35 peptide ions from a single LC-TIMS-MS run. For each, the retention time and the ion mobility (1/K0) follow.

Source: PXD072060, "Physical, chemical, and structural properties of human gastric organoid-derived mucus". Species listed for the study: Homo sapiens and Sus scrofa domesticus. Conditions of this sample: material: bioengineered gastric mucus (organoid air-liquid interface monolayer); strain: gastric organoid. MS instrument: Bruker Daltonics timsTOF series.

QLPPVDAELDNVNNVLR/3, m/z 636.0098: 51.0 min, 1/K0 0.900
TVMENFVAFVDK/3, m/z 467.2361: 52.5 min, 1/K0 0.728
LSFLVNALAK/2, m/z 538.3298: 46.0 min, 1/K0 0.841
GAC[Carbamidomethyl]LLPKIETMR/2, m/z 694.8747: 35.5 min, 1/K0 0.990
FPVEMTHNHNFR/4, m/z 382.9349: 24.7 min, 1/K0 0.708
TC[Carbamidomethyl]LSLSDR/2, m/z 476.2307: 17.2 min, 1/K0 0.799
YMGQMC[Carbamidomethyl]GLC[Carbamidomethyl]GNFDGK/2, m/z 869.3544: 33.7 min, 1/K0 1.023
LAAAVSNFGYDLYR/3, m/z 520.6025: 43.8 min, 1/K0 0.764
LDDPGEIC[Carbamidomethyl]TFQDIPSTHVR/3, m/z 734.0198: 40.1 min, 1/K0 0.887
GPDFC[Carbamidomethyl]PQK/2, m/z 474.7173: 12.8 min, 1/K0 0.773
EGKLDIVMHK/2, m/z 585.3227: 19.1 min, 1/K0 0.852
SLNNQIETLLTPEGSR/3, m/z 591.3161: 47.6 min, 1/K0 0.825
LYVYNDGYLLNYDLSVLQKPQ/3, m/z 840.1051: 63.8 min, 1/K0 0.933
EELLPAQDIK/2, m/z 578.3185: 28.2 min, 1/K0 0.860
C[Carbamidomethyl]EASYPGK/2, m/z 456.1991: 5.6 min, 1/K0 0.772
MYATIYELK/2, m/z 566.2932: 33.7 min, 1/K0 0.864
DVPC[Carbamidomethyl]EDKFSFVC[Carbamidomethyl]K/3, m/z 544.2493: 32.3 min, 1/K0 0.783
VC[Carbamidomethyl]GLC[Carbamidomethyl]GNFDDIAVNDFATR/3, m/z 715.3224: 50.1 min, 1/K0 0.909
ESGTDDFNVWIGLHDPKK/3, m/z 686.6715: 43.1 min, 1/K0 0.808
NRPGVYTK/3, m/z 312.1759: 4.1 min, 1/K0 0.673
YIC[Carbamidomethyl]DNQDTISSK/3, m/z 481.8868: 15.5 min, 1/K0 0.756
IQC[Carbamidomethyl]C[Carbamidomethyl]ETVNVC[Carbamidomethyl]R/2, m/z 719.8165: 18.1 min, 1/K0 0.919
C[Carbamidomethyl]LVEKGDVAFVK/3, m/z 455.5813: 28.5 min, 1/K0 0.783
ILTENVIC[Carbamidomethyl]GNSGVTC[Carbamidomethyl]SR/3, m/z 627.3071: 30.8 min, 1/K0 0.856
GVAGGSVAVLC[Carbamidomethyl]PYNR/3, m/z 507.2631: 31.2 min, 1/K0 0.786
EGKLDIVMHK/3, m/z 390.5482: 19.1 min, 1/K0 0.696
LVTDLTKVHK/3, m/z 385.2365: 19.0 min, 1/K0 0.666
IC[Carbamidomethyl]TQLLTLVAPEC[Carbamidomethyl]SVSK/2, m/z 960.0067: 50.8 min, 1/K0 1.114
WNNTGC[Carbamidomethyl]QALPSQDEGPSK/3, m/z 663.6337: 22.7 min, 1/K0 0.801
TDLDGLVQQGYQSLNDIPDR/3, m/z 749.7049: 55.9 min, 1/K0 0.875
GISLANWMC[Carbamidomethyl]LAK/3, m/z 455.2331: 56.4 min, 1/K0 0.705
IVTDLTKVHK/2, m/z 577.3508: 19.1 min, 1/K0 0.871
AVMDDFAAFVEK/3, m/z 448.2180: 49.4 min, 1/K0 0.725
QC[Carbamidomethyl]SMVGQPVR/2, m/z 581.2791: 14.5 min, 1/K0 0.836
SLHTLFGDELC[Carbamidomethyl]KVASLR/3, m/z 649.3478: 65.9 min, 1/K0 0.878